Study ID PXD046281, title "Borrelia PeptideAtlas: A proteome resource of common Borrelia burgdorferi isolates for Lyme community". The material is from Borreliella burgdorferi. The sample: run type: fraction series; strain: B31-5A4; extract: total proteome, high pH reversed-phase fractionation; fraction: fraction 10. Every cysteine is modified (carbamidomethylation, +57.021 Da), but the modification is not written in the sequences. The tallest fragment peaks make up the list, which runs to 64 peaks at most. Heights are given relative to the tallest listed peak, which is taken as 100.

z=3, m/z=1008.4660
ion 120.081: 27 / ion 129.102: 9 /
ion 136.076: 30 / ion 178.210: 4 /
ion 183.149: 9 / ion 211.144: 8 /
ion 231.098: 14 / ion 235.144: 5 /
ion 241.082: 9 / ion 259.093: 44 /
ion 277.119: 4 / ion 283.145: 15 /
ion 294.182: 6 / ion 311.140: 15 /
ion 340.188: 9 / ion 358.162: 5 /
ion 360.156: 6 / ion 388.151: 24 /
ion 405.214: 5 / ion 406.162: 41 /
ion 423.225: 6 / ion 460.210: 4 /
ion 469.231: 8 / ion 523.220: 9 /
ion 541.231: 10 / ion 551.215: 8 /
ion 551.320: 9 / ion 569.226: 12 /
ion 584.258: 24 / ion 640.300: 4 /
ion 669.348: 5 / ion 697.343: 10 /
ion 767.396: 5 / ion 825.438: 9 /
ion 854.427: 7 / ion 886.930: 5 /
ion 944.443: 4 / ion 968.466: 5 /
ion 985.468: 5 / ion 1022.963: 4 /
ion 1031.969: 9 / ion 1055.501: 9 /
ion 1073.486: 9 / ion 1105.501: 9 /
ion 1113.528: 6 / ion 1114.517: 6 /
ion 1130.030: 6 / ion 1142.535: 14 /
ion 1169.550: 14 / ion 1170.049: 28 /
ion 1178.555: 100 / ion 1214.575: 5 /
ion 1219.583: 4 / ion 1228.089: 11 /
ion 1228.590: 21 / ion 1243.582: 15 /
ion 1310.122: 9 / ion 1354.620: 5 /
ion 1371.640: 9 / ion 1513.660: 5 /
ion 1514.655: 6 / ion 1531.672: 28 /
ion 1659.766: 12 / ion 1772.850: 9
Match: EEFYVPLEEDLKCQTSSNSSEKEFK
Confidence in the match: near certain, 99%
Modified residues: only the fixed ones
Calculated monoisotopic mass: 3022.3754 Da
Intensity explained: 87%
Identified fragments: 120.081 imm. F | 129.102 y(1)-H2O | 136.076 imm. Y | 183.149 internal PL-CO | 211.144 internal PL | 231.098 a(2) | 241.082 b(2)-H2O | 259.093 b(2) | 277.119 internal EF | 283.145 internal FY-CO | 294.182 y(2) | 311.140 internal FY | 340.188 internal PLE | 358.162 internal EDL | 388.151 b(3)-H2O | 405.214 y(3)-H2O | 406.162 b(3) | 423.225 y(3) | 469.231 internal PLEE | 541.231 a(4) | 551.215 b(4)-H2O | 551.320 y(4) | 569.226 b(4) | 584.258 internal PLEED | 697.343 internal PLEEDL | 767.396 y(6) | 854.427 y(7) | 886.930 y(15)^2+ | 944.443 y(16)^2+ | 968.466 y(8) | 1055.501 y(9) | 1073.486 y(18)^2+ | 1130.030 y(19)^2+ | 1142.535 y(10) | 1169.550 y(20)-H2O^2+ | 1170.049 y(20)-NH3^2+ | 1178.555 y(20)^2+ | 1219.583 y(21)-NH3^2+ | 1228.089 y(21)^2+ | 1228.590 y(21)^2+ M+1 | 1243.582 y(11) | 1354.620 y(12)-NH3 | 1371.640 y(12) | 1513.660 y(13)-H2O | 1514.655 y(13)-NH3 | 1531.672 y(13) | 1659.766 y(14) | 1772.850 y(15)